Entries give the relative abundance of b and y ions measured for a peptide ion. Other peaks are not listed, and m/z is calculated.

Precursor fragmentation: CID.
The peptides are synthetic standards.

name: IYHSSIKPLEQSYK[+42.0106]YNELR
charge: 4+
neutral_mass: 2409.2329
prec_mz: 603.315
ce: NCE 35
mass: [572.970, 694.352, 858.951, 531.289, 692.367, 773.899, 864.457, 432.732, 708.353, 514.264, 347.680, 417.246, 288.203, 940.483, 584.822, 627.324, 557.780, 648.851, 665.339, 461.914, 501.246, 766.390, 266.148, 701.362, 712.036, 415.232, 516.268, 621.809, 746.048, 791.399, 1027.521, 288.824, 414.214, 527.935, 570.633, 588.278, 666.349, 829.457]
height: [1.00, 0.59, 0.50, 0.29, 0.27, 0.21, 0.20, 0.19, 0.14, 0.13, 0.10, 0.10, 0.09, 0.08, 0.06, 0.06, 0.05, 0.05, 0.05, 0.04, 0.04, 0.04, 0.03, 0.03, 0.03, 0.02, 0.02, 0.02, 0.02, 0.02, 0.02, 0.01, 0.01, 0.01, 0.01, 0.01, 0.01, 0.01]
ion: ["b14³⁺", "y5", "b14²⁺", "y4", "b12²⁺", "b13²⁺", "y6", "y6²⁺", "b17³⁺", "y7²⁺", "y5²⁺", "y3", "y2", "b15²⁺", "b10²⁺", "b15³⁺", "y8²⁺", "b11²⁺", "b16³⁺", "b12³⁺", "b4", "y18³⁺", "y4²⁺", "b6", "y17³⁺", "b7²⁺", "b13³⁺", "y9²⁺", "b18³⁺", "y12²⁺", "y7", "y6³⁺", "b3", "y12³⁺", "y13³⁺", "b5", "y16³⁺", "b7"]

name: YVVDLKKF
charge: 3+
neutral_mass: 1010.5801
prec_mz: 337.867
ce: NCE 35
mass: [268.184, 375.231, 477.234, 424.766, 263.139, 166.086, 423.758, 362.207]
height: [1.00, 0.50, 0.22, 0.20, 0.16, 0.14, 0.12, 0.01]
ion: ["y4²⁺", "y6²⁺", "b4", "y7²⁺", "b2", "y1", "b7²⁺", "b3"]

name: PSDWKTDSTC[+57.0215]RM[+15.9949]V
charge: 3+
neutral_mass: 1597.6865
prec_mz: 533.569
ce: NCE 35
mass: [751.324, 707.808, 650.295, 415.688, 769.333, 581.253, 300.119, 486.198, 614.293, 682.301, 884.360, 985.408, 493.208, 557.255, 741.311, 185.092, 341.654, 509.727, 667.793, 265.122, 358.174, 385.170, 421.223, 459.204, 715.341, 830.368]
height: [1.00, 0.78, 0.47, 0.19, 0.18, 0.12, 0.08, 0.07, 0.07, 0.07, 0.07, 0.07, 0.06, 0.06, 0.06, 0.04, 0.04, 0.04, 0.04, 0.03, 0.03, 0.03, 0.03, 0.03, 0.03, 0.03]
ion: ["y12²⁺", "y11²⁺", "y10²⁺", "b7²⁺", "y6", "y4", "b3", "b4", "b5", "y5", "y7", "y8", "y8²⁺", "y9²⁺", "b12²⁺", "b2", "y5²⁺", "b9²⁺", "b11²⁺", "y2", "b6²⁺", "y6²⁺", "y3", "b8²⁺", "b6", "b7"]

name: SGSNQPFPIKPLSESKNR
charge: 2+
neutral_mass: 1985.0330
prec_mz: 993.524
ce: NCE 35
mass: [930.500, 1268.732, 1512.853, 1058.595, 756.930, 634.870, 718.315, 928.452, 950.008, 921.497, 504.289, 720.363, 1415.801, 474.194, 571.247, 633.331, 877.981, 1482.759, 833.448, 1056.547, 1171.679, 1266.684, 529.801, 708.404, 906.468, 1811.929, 417.257, 577.304, 633.846, 785.399, 815.368, 820.960, 849.446, 1353.716, 586.343, 1697.886]
height: [1.00, 0.72, 0.34, 0.33, 0.21, 0.15, 0.14, 0.14, 0.13, 0.12, 0.10, 0.07, 0.07, 0.06, 0.05, 0.05, 0.05, 0.05, 0.04, 0.04, 0.04, 0.04, 0.03, 0.03, 0.03, 0.03, 0.02, 0.02, 0.02, 0.02, 0.02, 0.02, 0.02, 0.02, 0.01, 0.01]
ion: ["y8", "y11", "y13", "y9", "y13²⁺", "y11²⁺", "b7", "b9", "y17²⁺", "y16²⁺", "y4", "y6", "y12", "b5", "b6", "y5", "y15²⁺", "b14", "y7", "b10", "y10", "b12", "y9²⁺", "y12²⁺", "b17²⁺", "b17", "y3", "b11²⁺", "b12²⁺", "b15²⁺", "b8", "y14²⁺", "b16²⁺", "b13", "y10²⁺", "b16"]

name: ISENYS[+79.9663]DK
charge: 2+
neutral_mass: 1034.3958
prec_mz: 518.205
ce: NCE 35
mass: [922.319, 835.287, 201.123, 444.209, 429.138, 461.663, 706.244, 418.147, 592.201, 262.140, 889.298, 607.272, 330.166, 774.271, 147.113, 353.626]
height: [1.00, 0.97, 0.64, 0.43, 0.39, 0.37, 0.35, 0.24, 0.21, 0.20, 0.16, 0.15, 0.13, 0.08, 0.02, 0.02]
ion: ["y7", "y6", "b2", "b4", "y3", "y7²⁺", "y5", "y6²⁺", "y4", "y2", "b7", "b5", "b3", "b6", "y1", "y5²⁺"]

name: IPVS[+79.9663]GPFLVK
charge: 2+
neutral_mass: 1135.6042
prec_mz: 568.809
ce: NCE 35
mass: [512.267, 463.741, 477.211, 506.334, 827.406, 246.181, 359.265, 534.232, 660.408, 926.475, 990.506, 1023.527, 211.144, 310.213]
height: [1.00, 0.15, 0.03, 0.03, 0.03, 0.02, 0.02, 0.02, 0.02, 0.02, 0.02, 0.02, 0.01, 0.01]
ion: ["y9²⁺", "y8²⁺", "b4", "y4", "y7", "y2", "y3", "b5", "y6", "y8", "b9", "y9", "b2", "b3"]

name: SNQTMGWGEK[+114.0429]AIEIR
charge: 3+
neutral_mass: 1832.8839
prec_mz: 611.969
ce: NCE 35
mass: [752.882, 636.838, 515.288, 702.359, 816.912, 530.330, 601.367, 417.246, 422.256, 288.203, 562.229, 805.330, 202.082, 652.788, 431.188, 330.141, 486.777, 773.851, 843.505, 709.330, 830.393, 862.351, 991.394, 1029.569, 617.269, 619.250]
height: [1.00, 0.61, 0.50, 0.50, 0.37, 0.29, 0.28, 0.22, 0.21, 0.15, 0.10, 0.08, 0.07, 0.07, 0.06, 0.05, 0.05, 0.04, 0.04, 0.03, 0.02, 0.02, 0.02, 0.02, 0.01, 0.01]
ion: ["y12²⁺", "y10²⁺", "y8²⁺", "y11²⁺", "y13²⁺", "y4", "y5", "y3", "y6²⁺", "y2", "b5", "b7", "b2", "b11²⁺", "b4", "b3", "y7²⁺", "b13²⁺", "y6", "b12²⁺", "b14²⁺", "b8", "b9", "y8", "b10²⁺", "b6"]